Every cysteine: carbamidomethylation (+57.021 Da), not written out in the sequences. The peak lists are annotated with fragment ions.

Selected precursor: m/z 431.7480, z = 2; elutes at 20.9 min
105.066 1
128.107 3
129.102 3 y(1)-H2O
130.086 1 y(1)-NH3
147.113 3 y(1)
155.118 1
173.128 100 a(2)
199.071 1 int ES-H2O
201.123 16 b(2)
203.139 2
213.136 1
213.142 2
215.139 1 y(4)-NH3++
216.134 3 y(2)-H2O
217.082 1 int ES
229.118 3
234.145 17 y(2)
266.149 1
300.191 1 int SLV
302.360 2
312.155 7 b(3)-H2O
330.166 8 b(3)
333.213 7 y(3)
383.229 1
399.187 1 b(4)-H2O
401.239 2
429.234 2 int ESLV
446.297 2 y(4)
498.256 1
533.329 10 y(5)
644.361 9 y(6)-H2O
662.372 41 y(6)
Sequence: SIESLVSK
Certainty: 0.99
Formula: C37H67N9O14
Error: +0.8 ppm
Intensity explained: 91%
Bonds covered: 6 of 7
Precursor neutral mass: 861.481 Da
Order taken from the database: S1-I2

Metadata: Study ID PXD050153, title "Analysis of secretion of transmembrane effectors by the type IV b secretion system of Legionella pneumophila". In terms of species, the sample is from Legionella pneumophila. Protein digestion was performed with trypsin. Acquisition details: instrument Q Exactive, fragmentation HCD.